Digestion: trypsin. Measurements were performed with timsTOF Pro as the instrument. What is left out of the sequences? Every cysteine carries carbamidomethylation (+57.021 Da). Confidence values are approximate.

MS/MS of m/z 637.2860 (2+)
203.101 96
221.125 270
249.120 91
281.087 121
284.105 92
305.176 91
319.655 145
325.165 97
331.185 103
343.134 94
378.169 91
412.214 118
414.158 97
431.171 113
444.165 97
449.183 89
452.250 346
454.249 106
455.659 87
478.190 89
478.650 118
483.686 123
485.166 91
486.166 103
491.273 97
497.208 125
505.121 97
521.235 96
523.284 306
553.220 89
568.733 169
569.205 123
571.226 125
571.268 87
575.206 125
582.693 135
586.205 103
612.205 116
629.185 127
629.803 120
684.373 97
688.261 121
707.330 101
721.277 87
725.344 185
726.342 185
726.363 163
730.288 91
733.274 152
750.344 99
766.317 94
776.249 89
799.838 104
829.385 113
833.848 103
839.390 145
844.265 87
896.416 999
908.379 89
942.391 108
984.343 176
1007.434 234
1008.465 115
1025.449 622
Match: TFEGNSDAFGTK
Estimated confidence: 99%
Modified residues: none
Calculated mass: 1272.5622 Da
Explained intensity: 40%
Backbone bonds with an ion: 7 of 11
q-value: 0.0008
Observed mass: 1272.557 Da
Stretches of unproven order: T1-F2, F9-K12
Ion assignments: y4 (452.250) | y5 +A (523.284) | y6^2 +D (319.655) | y7 +S (725.344) | y8 +N (839.390) | y9 +G (896.416) | y10 +E (1025.449) | b2 +TF (249.120) | b3 +E (378.169) | y7-18 (707.330) | y10-18 (1007.434) | b7-18 (733.274) | a2 (221.125)